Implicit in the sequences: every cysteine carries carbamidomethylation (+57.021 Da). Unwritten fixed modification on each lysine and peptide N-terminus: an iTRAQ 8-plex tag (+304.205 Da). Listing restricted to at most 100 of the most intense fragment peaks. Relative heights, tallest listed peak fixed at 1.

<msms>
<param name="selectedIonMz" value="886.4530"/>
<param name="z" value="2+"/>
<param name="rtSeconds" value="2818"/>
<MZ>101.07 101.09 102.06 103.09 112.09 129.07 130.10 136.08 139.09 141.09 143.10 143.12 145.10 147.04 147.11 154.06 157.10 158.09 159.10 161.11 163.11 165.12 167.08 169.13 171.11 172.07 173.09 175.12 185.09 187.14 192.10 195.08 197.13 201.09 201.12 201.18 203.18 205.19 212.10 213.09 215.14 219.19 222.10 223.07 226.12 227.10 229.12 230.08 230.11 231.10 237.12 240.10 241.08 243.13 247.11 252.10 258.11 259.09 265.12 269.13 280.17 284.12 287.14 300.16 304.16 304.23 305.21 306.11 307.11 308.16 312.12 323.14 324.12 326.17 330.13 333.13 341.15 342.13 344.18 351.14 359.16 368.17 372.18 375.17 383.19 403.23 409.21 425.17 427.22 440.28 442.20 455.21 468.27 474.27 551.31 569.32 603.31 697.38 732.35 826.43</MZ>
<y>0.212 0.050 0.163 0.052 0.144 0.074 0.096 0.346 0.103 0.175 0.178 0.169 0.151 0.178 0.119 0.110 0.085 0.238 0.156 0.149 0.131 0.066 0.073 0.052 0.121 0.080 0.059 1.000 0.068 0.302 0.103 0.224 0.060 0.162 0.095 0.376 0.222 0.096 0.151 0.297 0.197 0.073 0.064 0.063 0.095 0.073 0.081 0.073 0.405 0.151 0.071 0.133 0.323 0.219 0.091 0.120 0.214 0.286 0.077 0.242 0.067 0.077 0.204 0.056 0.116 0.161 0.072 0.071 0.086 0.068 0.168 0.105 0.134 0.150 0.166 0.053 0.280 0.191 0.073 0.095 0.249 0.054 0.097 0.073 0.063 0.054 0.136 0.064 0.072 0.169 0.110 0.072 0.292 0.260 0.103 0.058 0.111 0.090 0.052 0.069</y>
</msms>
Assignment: YTQETIEEAVER (very strong, 99%)
Molecular formula: C69[13C]7H122N19[15N]O28
Monoisotopic mass: 1770.8943 Da
Mass error: -1.6 ppm
Intensity explained: 35%
Cleavages seen: 10 of 11
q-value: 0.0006
Annotated peaks:
mz,ion
101.07,immonium Q
102.06,immonium E
112.09,immonium R-17
136.08,immonium Y
158.09,y1-17
175.12,y1
287.14,y2-17
300.16,internal EAV
304.16,y2
305.21,whole tag
312.12,internal EEA-18
326.17,internal ETI-18
330.13,internal EEA
341.15,internal TQE-18
344.18,internal ETI
359.16,internal TQE
372.18,internal IEE
403.23,y3
440.28,a1
468.27,b1
474.27,y4
551.31,b2-18
569.32,b2
603.31,y5
697.38,b3
732.35,y6
826.43,b4

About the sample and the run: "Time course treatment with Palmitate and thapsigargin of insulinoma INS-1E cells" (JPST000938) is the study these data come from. Derived from Rattus rattus. Sample conditions: material: INS-1E insulinoma cells; strain: INS-1E. Proteins were subjected to digestion with trypsin. For these measurements the instrument was LTQ Orbitrap Velos and fragmentation was done by HCD.